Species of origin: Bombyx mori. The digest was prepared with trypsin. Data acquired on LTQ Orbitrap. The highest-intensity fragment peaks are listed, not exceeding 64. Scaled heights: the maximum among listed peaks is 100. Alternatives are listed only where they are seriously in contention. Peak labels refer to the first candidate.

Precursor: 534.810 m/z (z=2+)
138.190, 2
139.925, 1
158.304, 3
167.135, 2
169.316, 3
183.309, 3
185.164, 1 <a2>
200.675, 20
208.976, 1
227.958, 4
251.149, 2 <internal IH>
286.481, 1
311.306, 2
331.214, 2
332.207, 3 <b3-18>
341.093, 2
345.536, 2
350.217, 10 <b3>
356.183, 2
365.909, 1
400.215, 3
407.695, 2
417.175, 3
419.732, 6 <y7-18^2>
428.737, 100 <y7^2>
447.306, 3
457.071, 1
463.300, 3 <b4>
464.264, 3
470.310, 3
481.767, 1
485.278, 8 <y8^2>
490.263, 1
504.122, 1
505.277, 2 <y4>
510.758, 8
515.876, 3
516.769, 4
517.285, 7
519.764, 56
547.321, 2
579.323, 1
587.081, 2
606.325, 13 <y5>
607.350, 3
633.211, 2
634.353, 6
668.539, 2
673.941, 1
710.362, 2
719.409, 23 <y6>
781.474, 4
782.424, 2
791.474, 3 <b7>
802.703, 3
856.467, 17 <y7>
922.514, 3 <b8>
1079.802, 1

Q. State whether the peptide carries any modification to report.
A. No, nothing to report.

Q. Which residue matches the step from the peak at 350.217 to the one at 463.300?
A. For a gap of 113.083, the match is leucine or isoleucine (L/I), with residue mass 113.084.

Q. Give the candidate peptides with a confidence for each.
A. VIHLTNLMK
Match confidence: 90%

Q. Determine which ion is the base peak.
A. The peak at m/z 428.737 is the ion y7^2, which here means the last 7 residues (HLTNLMK), charge 2+.

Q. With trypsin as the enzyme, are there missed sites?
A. No, none.

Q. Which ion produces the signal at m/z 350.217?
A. m/z 350.217 = b3; the first 3 residues (VIH), charge 1+.